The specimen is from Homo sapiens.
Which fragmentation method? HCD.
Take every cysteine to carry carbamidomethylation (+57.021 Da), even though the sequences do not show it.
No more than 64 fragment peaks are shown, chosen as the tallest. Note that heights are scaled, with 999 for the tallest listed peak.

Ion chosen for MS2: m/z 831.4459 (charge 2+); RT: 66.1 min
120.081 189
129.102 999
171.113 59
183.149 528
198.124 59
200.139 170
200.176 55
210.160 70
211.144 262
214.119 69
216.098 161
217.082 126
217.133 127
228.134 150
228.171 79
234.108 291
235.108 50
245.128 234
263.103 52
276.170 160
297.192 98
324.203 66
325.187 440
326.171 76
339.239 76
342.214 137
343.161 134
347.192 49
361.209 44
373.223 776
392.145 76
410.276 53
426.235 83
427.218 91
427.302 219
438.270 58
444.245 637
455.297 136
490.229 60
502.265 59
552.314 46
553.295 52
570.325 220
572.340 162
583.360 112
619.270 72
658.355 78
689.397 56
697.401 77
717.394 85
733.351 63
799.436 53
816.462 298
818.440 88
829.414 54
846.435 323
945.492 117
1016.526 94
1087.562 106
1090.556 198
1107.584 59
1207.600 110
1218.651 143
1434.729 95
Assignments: 234.108 = y2 +NT, 347.192 = y3 +I, 444.245 = y4 +P, 572.340 = y5 +K, 816.462 = y7 +PF, 1207.600 = y10 +DFE, 1434.729 = y12 +NI, 228.171 = b2 +KV, 342.214 = b3 +N, 455.297 = b4 +I, 570.325 = b5 +D, 717.394 = b6 +F, 846.435 = b7 +E, 1090.556 = b9 +PF, 1218.651 = b10 +K, 658.355 = b11(2+) +P, 216.098 = y2-H2O, 217.082 = y2-NH3, 426.235 = y4-H2O, 427.218 = y4-NH3, 799.436 = y7-NH3, 210.160 = b2-H2O, 211.144 = b2-NH3, 324.203 = b3-H2O, 325.187 = b3-NH3, 438.270 = b4-NH3, 552.314 = b5-H2O, 553.295 = b5-NH3, 829.414 = b7-NH3, 200.176 = a2, 427.302 = a4, 689.397 = a6, 818.440 = a7, 200.139 = int(NI-CO), 214.119 = int(VN), 217.133 = int(PF-CO), 228.134 = int(NI), 235.108 = int(DF-CO), 245.128 = int(PF), 263.103 = int(DF), 276.170 = int(FK), 339.239 = int(KPI), 343.161 = int(NID), 373.223 = int(PFK), 392.145 = int(DFE), 490.229 = int(NIDF), 502.265 = int(EPFK), 583.360 = int(PFKPI), 697.401 = int(PFKPIN), 120.081 = immonium F
First choice: KVNIDFEPFKPINT 99%
Elemental formula: C78H120N18O22 | Error: -3.1 ppm | Explained intensity: 76% | Source protein: Eukaryotic peptide chain release factor subunit 1 (ETF1, P62495) | Residues: 109-122 | Neutral mass: 1660.877 Da | Order taken from the database: K1-V2, P8-F9, N13-T14